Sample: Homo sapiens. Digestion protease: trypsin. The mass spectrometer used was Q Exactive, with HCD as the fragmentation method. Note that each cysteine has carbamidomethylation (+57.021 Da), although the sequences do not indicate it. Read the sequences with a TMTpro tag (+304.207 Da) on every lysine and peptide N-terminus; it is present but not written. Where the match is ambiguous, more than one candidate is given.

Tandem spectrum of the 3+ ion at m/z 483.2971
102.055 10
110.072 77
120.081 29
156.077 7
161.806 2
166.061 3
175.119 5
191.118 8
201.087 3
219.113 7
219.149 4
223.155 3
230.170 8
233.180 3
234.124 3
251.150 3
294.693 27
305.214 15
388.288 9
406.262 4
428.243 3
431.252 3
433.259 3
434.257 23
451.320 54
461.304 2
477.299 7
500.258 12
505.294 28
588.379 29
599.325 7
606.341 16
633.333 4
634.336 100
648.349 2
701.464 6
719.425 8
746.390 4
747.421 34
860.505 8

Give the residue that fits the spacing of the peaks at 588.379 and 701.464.
Delta = 113.085; match: leucine or isoleucine (L/I) (residue mass 113.084).

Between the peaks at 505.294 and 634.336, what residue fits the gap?
The gap amounts to 129.042; the matching residue is glutamate (E) at residue mass 129.043.

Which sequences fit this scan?
EAEILHK [confident, 99%]

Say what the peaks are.
E immonium 102.055
H immonium 110.072
internal-AE 201.087
internal-LH-CO 223.155
internal-LH 251.150
y2++ 294.693
tag ion 305.214
a1 406.262
b1 434.257
y1 451.320
b2 505.294
y2 588.379
a3 606.341
b3 634.336
y3 701.464
a4 719.425
b4 747.421
b5 860.505

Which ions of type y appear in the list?
y1, y2 and y3.

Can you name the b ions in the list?
b1, b2, b3, b4 and b5.

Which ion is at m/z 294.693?
The ion at m/z 294.693 is y2++, corresponding to the last 2 residues (HK), charge 2+.

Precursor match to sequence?
We calculate m/z 483.2970, so the error is +0.2 ppm.